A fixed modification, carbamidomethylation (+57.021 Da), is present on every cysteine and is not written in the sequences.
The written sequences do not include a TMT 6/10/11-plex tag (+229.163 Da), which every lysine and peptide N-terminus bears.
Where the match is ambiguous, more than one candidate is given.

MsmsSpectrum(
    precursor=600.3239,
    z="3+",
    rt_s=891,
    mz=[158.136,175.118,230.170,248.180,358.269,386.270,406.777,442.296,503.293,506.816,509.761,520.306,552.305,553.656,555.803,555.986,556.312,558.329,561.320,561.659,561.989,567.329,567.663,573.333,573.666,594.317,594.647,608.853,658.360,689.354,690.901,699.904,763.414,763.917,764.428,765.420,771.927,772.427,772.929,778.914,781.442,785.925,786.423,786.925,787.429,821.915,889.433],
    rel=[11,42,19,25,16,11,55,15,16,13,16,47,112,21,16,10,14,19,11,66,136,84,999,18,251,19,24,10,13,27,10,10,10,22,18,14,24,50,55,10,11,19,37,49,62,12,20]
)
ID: RKS(ph)AEGEISQR (near certain, 99%)
Theoretical neutral mass: 1797.9504 Da; Mass error: -0.3 ppm; Matched intensity: 50%; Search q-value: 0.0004; Observed mass: 1797.950 Da; Order not fixed by the main ion series: K2-S3, A4-E5, G6-E7, I8-Q10
Ion assignments: {"y1": 175.118, "intact tag": 230.170, "b1": 386.270, "b3-98^2": 406.777, "b4-98^2": 442.296, "y4": 503.293, "b5-98^2": 506.816, "b5^2": 555.803, "precursor-98^3": 567.663, "precursor-18^3": 594.317, "precursor-17^3": 594.647, "y10-98^2": 658.360, "y6": 689.354, "b9-98^2": 699.904, "y8": 889.433}

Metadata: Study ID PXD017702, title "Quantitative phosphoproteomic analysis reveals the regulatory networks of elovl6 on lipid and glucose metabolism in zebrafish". The sample originates from Danio rerio. Liver lysis in 8 M urea, trypsin digestion, TMT labelling and pooling, high-pH reverse-phase fractionation into 6 fractions, IMAC phosphopeptide enrichment; nanoLC (EASY-nLC 1000) Q Exactive Plus DDA, HCD. Recorded for this sample: material: liver; extract: IMAC phosphopeptide enrichment; tmt mix: wild type and elovl6 knockout livers. The proteins underwent trypsin digestion. Fragmentation by HCD; spectra measured on Q Exactive Plus.